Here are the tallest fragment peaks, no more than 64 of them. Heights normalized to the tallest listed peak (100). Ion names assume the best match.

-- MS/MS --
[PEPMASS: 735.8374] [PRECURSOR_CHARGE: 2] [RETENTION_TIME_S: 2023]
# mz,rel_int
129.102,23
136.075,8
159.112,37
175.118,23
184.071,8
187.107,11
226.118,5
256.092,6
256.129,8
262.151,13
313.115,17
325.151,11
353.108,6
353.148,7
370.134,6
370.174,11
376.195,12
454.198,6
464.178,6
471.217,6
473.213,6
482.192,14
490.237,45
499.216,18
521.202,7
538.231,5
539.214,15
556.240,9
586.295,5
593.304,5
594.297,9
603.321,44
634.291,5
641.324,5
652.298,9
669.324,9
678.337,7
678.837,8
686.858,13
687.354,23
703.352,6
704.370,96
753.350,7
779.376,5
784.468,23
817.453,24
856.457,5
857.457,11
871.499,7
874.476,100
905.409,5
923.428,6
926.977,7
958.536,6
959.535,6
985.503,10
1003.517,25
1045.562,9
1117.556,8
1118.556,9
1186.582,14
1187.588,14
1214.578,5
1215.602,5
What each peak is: 159.112 a2, 175.118 y1, 187.107 b2, 256.129 b3-H3PO4, 262.151 y2, 370.174 b4-H3PO4, 376.195 y3, 473.213 y4-NH3, 490.237 y4, 499.216 b5-H3PO4, 556.240 b6-H3PO4, 586.295 y5-NH3, 603.321 y5, 669.324 b7-H3PO4, 704.370 y6, 817.453 y7, 856.457 y8-H2O, 874.476 y8, 985.503 y9-H2O, 1003.517 y9, 1117.556 y10, 1118.556 y10 isotope, 1186.582 y11-H3PO4, 1187.588 y11-H3PO4 isotope
Candidate: SVS[Phospho]NEGLTLNNSR
P(correct): 98%
Next best: none found
Modified residues: phosphorylation on S3
Error: +6.2 ppm
Cleavages seen: 11 of 12
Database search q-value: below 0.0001
Protein's organism: Mus musculus

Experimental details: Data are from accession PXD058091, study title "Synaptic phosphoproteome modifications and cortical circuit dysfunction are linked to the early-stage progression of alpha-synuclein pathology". The material is from Mus musculus. Sample details: strain: C57; material: sensorimotor cortex homogenate; treatment: monomeric alpha-synuclein (control); time: 3 months post-injection; extract: phosphopeptide enrichment (PolyMAC). The proteins underwent trypsin digestion. Instrument used: Orbitrap Fusion Lumos. Fragmentation used: HCD.